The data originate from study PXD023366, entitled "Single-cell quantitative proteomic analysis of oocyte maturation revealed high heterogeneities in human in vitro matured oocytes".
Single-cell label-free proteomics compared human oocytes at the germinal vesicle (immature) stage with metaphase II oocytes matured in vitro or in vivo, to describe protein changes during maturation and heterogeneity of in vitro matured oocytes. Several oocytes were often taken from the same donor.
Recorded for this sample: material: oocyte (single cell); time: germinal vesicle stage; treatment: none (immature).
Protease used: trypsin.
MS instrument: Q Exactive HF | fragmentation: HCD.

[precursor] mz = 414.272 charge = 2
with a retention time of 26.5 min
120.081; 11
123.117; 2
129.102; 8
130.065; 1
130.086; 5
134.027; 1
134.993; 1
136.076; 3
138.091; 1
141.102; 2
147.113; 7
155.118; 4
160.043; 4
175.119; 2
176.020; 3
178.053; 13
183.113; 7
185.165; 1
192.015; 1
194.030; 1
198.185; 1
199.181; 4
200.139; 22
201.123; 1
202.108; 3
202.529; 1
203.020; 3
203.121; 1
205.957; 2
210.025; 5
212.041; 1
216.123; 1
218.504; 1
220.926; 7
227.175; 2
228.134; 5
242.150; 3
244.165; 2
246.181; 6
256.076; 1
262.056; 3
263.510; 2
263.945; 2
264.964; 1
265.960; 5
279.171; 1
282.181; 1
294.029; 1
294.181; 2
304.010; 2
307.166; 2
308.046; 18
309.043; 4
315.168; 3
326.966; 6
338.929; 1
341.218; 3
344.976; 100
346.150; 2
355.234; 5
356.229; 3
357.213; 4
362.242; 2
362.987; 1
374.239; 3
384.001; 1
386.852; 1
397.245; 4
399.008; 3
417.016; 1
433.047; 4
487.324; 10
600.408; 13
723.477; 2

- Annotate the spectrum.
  {"200.139": "a2", "600.408": "y6", "487.324": "y5", "129.102": "y1-H2O", "147.113": "y1", "246.181": "y2", "130.086": "y1-NH3", "355.234": "internal ILAG", "228.134": "b2", "357.213": "y4-NH3", "242.150": "internal LAG", "341.218": "b3", "356.229": "y4-H2O", "374.239": "y4", "244.165": "y5++"}

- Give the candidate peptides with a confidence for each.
  1) NLILAGVK | 0.99

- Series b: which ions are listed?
  b2 and b3.

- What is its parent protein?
  SUMO-activating enzyme subunit 1 (SAE1, Q9UBE0), residues 54 to 61.

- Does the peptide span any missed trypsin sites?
  Zero missed sites.